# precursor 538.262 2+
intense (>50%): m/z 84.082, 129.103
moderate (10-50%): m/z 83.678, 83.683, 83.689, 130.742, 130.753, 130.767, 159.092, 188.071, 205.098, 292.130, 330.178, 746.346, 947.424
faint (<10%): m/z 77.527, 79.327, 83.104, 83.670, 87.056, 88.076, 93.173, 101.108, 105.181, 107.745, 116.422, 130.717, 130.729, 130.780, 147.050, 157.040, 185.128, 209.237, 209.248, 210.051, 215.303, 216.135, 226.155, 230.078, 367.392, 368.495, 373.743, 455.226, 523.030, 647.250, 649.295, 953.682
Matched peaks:
* 205.098 = y1
* 292.130 = y2
* 649.295 = y5
* 746.346 = y6
* 947.424 = y8
* 216.135 = b2
* 330.178 = b3
* 101.108 = a1
* 455.226 = int PKND
* 84.082 = imm. K-NH3
* 87.056 = imm. N
* 159.092 = imm. W
Hits: {"KSNPKNDSW": "near certain"}
Modified residues: none | Calculated monoisotopic mass: 1074.5094 Da | Protein match: Guanylate-binding protein 4 (GBP4, Q96PP9) | Location: 121-129 | Protein's organism: Homo sapiens | Neutral mass: 1074.509 Da | Order not shown by the fragments: K5-D7

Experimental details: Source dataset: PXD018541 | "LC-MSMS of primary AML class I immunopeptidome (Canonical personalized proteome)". Derived from Homo sapiens. Sample conditions: material: leukemic blasts; clinical group: acute myeloid leukemia; extract: MHC class I peptides. There was no protease digestion in this experiment. Acquisition was done on Q Exactive HF.